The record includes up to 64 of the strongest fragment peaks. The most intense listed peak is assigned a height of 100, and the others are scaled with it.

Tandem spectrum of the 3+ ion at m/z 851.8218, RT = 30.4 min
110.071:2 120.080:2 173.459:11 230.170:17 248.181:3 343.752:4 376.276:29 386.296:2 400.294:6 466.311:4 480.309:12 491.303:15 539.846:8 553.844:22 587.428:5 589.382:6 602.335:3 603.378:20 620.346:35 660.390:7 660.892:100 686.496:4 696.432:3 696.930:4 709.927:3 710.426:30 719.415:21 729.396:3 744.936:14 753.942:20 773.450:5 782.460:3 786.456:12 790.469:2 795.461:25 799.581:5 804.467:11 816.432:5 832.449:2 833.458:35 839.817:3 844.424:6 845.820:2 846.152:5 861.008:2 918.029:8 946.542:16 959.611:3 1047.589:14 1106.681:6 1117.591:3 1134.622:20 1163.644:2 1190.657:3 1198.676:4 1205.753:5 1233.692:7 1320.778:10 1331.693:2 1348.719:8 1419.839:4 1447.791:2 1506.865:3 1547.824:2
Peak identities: 376.276 y1 +K[TMT6plex], 491.303 y2 +D, 620.346 y3 +E, 719.415 y4 +V, 833.458 y5 +N, 946.542 y6 +L, 1047.589 y7 +T, 1134.622 y8 +S, 1233.692 y9 +V, 1348.719 y10 +D, 1447.791 y11 +V, 587.428 b1 +[TMT6plex]-K[TMT6plex], 686.496 b2 +V, 343.752 b2²⁺, 799.581 b3 +I, 400.294 b3²⁺, 959.611 b4 +C[Carbamidomethyl], 480.309 b4²⁺, 1106.681 b5 +F, 553.844 b5²⁺, 1205.753 b6 +V, 603.378 b6²⁺, 1320.778 b7 +D, 660.892 b7²⁺, 1419.839 b8 +V, 710.426 b8²⁺, 1506.865 b9 +S, 753.942 b9²⁺, 804.467 b10²⁺ +T, 861.008 b11²⁺ +L, 918.029 b12²⁺ +N, 602.335 y3-H2O, 816.432 y5-NH3, 1117.591 y8-NH3, 1331.693 y10-NH3, 744.936 b9-H2O²⁺, 795.461 b10-H2O²⁺, 845.820 p-H2O³⁺, 846.152 p-NH3³⁺, 120.080 imm. F, 230.170 whole tag
Rank 1: [TMT6plex]-K[TMT6plex]VIC[Carbamidomethyl]FVDVSTLNVEDK[TMT6plex]
ID confidence: 0.99
Close rivals: n/a
PTMs: a TMT 6/10/11-plex tag on the N-terminus, a TMT 6/10/11-plex tag on K1, carbamidomethylation on C4 and a TMT 6/10/11-plex tag on K16
Calculated monoisotopic mass: 2552.4492 Da
Mass error: -2.2 ppm
Backbone bonds with an ion: 15 of 15
Taxon: Homo sapiens
Order taken from the database: none

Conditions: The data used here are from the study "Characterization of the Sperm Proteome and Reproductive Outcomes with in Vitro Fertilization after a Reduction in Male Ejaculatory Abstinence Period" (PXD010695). Species of origin: Homo sapiens. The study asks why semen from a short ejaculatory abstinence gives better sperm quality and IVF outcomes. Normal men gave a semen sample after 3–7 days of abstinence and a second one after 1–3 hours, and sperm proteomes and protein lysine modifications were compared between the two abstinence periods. Recorded for this sample: material: sperm from semen; clinical group: normal. The proteins were cleaved with trypsin. Which instrument and fragmentation? Orbitrap Fusion and HCD.